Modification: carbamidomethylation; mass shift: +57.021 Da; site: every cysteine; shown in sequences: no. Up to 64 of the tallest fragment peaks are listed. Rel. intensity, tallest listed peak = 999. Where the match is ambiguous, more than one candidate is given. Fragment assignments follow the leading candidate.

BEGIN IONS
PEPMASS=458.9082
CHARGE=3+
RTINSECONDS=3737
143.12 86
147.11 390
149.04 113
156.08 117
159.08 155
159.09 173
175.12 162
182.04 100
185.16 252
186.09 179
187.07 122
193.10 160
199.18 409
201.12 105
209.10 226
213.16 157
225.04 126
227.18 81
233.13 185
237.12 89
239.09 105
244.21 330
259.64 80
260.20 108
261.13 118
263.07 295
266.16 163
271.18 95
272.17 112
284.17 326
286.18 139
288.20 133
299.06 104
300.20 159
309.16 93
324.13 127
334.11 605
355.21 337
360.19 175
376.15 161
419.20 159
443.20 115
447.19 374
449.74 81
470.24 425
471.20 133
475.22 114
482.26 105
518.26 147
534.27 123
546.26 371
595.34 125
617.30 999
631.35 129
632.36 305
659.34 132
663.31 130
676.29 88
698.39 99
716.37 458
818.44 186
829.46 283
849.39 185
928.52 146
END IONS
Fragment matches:
m/z 617.30: y5
m/z 334.11: b3
m/z 716.37: y6
m/z 470.24: y4
m/z 147.11: y1
m/z 447.19: b4
m/z 546.26: b5
m/z 355.21: y3
m/z 284.17: y2
m/z 263.07: int. DM[+15.9949]
m/z 829.46: y7
m/z 185.16: int. IV-CO
m/z 209.10: int. AH
m/z 233.13: int. M[+15.9949]I-CO
m/z 360.19: int. M[+15.9949]IV
m/z 266.16: y2-H2O
m/z 376.15: int. DM[+15.9949]I
m/z 419.20: a4
m/z 213.16: int. IV
m/z 159.08: a2
m/z 518.26: a5
m/z 928.52: y8
m/z 471.20: int. FDAH
m/z 659.34: b6
m/z 324.13: int. DAH
m/z 595.34: b6-CH4SO
m/z 187.07: b2
m/z 261.13: int. M[+15.9949]I
m/z 475.22: int. DM[+15.9949]IV
m/z 482.26: b5-CH4SO
m/z 309.16: y5^2
Match: ADM[+15.9949]IVLVFDAHK, probability 99%
Chemical formula: C62H99N15O18S | Precursor error: +1.1 ppm | Share of listed intensity explained: 63% | Measured neutral mass: 1373.703 Da | Order not fixed by the main ion series: A1-D2

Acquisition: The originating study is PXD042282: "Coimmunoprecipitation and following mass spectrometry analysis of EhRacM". The analysed material came from Entamoeba histolytica HM-1:IMSS. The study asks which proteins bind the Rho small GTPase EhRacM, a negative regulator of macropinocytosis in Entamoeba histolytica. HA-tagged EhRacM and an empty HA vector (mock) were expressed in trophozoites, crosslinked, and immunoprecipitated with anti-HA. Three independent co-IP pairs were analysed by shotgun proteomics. Conditions of this sample: strain: HM-1:IMSS; material: trophozoites; genotype: HA-EhRacM overexpression; treatment: DSP crosslinking; medium: BIS medium; extract: anti-HA co-immunoprecipitation eluate. Enzyme: trypsin. MS used: Orbitrap Fusion Lumos.